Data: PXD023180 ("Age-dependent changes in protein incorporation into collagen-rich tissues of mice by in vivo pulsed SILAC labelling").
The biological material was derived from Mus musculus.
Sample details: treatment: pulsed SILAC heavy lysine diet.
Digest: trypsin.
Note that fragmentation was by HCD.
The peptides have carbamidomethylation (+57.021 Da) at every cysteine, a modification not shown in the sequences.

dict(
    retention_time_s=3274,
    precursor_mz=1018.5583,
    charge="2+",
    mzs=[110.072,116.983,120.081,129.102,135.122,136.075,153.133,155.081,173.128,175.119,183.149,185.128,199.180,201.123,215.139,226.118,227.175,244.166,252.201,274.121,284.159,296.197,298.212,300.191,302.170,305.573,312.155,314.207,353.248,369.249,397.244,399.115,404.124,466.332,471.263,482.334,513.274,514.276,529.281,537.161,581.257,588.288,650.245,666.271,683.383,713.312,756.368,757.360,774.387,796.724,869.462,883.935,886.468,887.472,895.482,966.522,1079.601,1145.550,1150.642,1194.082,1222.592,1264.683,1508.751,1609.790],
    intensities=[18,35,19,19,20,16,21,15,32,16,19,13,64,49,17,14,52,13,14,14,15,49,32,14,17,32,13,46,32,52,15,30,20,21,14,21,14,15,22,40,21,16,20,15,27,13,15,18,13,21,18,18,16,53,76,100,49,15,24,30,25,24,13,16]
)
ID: LISLTDENALAGNEELTVK[Label:13C(6)] [0.90]
Mass error: +11.8 ppm; Backbone bonds with an ion: 13 of 18; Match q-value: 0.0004; Protein: Endoplasmin (Hsp90b1, P08113); Protein positions: 117-135; Measured neutral mass: 2035.102 Da
Peak identities: [(135.122, "y1-H2O"), (153.133, "y1"), (199.180, "a2"), (227.175, "b2"), (252.201, "y2"), (284.159, "int. SLT-H2O"), (296.197, "b3-H2O"), (302.170, "int. SLT"), (314.207, "b3"), (353.248, "y3"), (466.332, "y4"), (895.482, "y8"), (966.522, "y9"), (1079.601, "y10"), (1150.642, "y11"), (1264.683, "y12"), (1508.751, "y14"), (1609.790, "y15")]